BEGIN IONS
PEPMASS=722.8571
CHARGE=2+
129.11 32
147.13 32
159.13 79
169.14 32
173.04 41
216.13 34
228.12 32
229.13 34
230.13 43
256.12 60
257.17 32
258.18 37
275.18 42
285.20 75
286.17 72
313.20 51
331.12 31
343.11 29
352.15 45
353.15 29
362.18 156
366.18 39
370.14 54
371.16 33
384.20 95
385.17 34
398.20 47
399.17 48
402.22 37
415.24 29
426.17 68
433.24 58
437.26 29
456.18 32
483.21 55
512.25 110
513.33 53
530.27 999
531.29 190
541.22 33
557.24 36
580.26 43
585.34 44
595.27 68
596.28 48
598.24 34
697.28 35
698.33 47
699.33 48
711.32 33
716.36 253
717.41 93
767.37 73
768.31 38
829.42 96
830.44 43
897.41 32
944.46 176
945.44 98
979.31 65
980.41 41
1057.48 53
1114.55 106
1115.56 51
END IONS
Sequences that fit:
1. GDGTGLDLWPASQK, 0.99
Modifications: none
Precursor error: +0.2 ppm
Explained intensity: 67%
Protein match: Isocitrate dehydrogenase [NADP] (Tery_0071, Q11A94)
Location: 34-47
Observed mass: 1443.700 Da
Residues whose order the peaks leave open: G1-D2
Explained peaks: 530.27 = y5, 716.36 = y6, 531.29 = y5+i, 944.46 = y8, 362.18 = y3, 512.25 = y5-H2O, 1114.55 = y10, 945.44 = y8+i, 829.42 = y7, 717.41 = y6+i, 159.13 = imm W, 433.24 = y4, 483.21 = b6-H2O, 370.14 = b5-H2O, 1057.48 = y9, 313.20 = b4-H2O, 1115.56 = y10+i, 699.33 = y6-NH3, 698.33 = y6-H2O, 830.44 = y7+i, 230.13 = b3, 275.18 = y2, 173.04 = b2, 258.18 = y2-NH3, 598.24 = b7-H2O, 711.32 = b8-H2O, 897.41 = b9-H2O, 147.13 = y1, 129.11 = y1-H2O, 331.12 = b4

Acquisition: Sample organism: Trichodesmium erythraeum IMS101. Sample details: strain: IMS101. The protease here was trypsin. MS used: Orbitrap Fusion. The fragment scans are low resolution (about ±0.5 m/z).